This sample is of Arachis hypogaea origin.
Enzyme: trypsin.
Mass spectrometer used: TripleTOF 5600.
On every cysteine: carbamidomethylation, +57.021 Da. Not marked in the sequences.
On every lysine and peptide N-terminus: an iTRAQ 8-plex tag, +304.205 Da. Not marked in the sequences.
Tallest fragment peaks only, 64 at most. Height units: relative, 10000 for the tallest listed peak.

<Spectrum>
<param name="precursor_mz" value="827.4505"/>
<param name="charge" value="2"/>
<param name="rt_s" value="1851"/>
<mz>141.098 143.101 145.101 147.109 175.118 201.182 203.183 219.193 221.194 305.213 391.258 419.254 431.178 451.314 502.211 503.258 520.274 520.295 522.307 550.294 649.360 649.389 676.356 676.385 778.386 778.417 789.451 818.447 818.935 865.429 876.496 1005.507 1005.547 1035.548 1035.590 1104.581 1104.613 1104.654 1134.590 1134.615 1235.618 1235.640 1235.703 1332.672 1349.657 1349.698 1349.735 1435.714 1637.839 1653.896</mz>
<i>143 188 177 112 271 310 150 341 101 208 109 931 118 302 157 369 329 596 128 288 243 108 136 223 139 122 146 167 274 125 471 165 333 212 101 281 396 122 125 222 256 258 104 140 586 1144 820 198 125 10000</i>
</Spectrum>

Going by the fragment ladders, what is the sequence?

The precursor's neutral mass is 1652.886 Da, given m/z 827.4505 and charge 2+.

Series: y; read from: C-terminus; start: water plus a proton (19.018):
y1 175.118: +156.100 = R
y(n) 520.295: +345.177 = a gap, not read here
y(n) 676.385: +156.090 = a mass that would fit R, or G + V
y(n) 789.451: +113.066 = L/I
y(n) 876.496: +87.045 = S
y(n) 1005.547: +129.051 = E
y(n) 1104.613: +99.066 = V
y(n) 1235.640: +131.027 = M
The last y ion falls 418.25 short of MH+, which corresponds to N with the terminal +304.21

Here is the b series, read from the N-terminus and starting from a proton (1.007):
b1 419.254: +418.247 = N with the terminal +304.21
b2 550.294: +131.040 = M
b3 649.360: +99.066 = V
b4 778.417: +129.057 = E
b(n) 1035.548: +257.131 = a mass that would fit A + W, or R + T
b(n) 1134.615: +99.067 = V

Joining the ladders at b 1035.548 and y 676.385: 57.03 = G

The steps fix NMVESLGV{345.177}R, where a mass stands for residues that they leave open. Each L may be isoleucine.

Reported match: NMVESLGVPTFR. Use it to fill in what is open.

PTF weighs 345.169, for the gap of 345.177.
Calculated mass 1652.886 Da; observed 1652.886 Da.

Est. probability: 0.99
What each peak is:
- y1, 175.12
- intact tag, 305.21
- a1, 391.26
- b1, 419.25
- y4-NH3, 503.26
- y4, 520.30
- a2, 522.31
- b2, 550.29
- b3, 649.36
- y6, 676.39
- b4, 778.42
- y7, 789.45
- precursor-H2O^2+, 818.45
- precursor-NH3^2+, 818.94
- b5, 865.43
- y8, 876.50
- y9, 1005.55
- b7, 1035.55
- y10, 1104.61
- b8, 1134.62
- y11, 1235.64
- precursor, 1653.90